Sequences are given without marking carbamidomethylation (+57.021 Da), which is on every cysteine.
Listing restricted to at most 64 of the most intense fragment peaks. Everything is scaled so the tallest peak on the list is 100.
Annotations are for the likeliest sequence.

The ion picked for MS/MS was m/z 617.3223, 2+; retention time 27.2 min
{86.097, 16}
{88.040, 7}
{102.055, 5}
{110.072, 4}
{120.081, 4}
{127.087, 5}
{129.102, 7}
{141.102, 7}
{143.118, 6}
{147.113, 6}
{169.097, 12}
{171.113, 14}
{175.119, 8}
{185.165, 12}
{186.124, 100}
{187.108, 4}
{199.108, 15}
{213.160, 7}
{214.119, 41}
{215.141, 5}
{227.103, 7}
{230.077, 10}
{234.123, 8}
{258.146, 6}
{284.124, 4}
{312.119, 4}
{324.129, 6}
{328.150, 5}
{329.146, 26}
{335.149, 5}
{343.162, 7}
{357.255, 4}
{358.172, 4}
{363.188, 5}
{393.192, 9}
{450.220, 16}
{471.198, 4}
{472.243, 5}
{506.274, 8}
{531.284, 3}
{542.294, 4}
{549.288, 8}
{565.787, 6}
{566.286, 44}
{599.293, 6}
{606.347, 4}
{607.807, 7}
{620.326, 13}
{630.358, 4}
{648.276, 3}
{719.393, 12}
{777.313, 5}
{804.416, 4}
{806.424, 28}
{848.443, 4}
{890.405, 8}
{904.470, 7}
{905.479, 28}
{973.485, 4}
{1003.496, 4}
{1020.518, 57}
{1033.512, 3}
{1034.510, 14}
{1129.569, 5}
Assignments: 186.124 [a2], 1020.518 [y10], 214.119 [b2], 806.424 [y8], 329.146 [b3], 450.220 [y4], 171.113 [internal VA], 620.326 [y6], 719.393 [y7], 169.097 [internal VS-H2O], 549.288 [y5], 129.102 [y1-H2O], 88.040 [Imm-D], 147.113 [y1], 258.146 [internal SVA], 143.118 [internal VA-CO], 363.188 [y3], 187.108 [internal VS], 1003.496 [y10-NH3], 312.119 [b3-NH3]
Ranked matches:
* NVDVSVAVSTDK	99%
PTMs: none
Elemental formula: C51H88N14O21
Theoretical neutral mass: 1232.6248 Da
Mass error: +4.2 ppm
Share of listed intensity explained: 53%
Bond coverage: 9 of 11
Organism: Psylliodes chrysocephalus
Residues whose order the peaks leave open: N1-V2, T10-D11

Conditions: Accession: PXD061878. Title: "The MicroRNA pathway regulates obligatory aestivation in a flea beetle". Organism of origin: Psylliodes chrysocephalus. Sample conditions: material: whole body, adult females (pool of 4). Enzymatic digestion was performed using trypsin. Instrument = Q Exactive; fragmentation = HCD.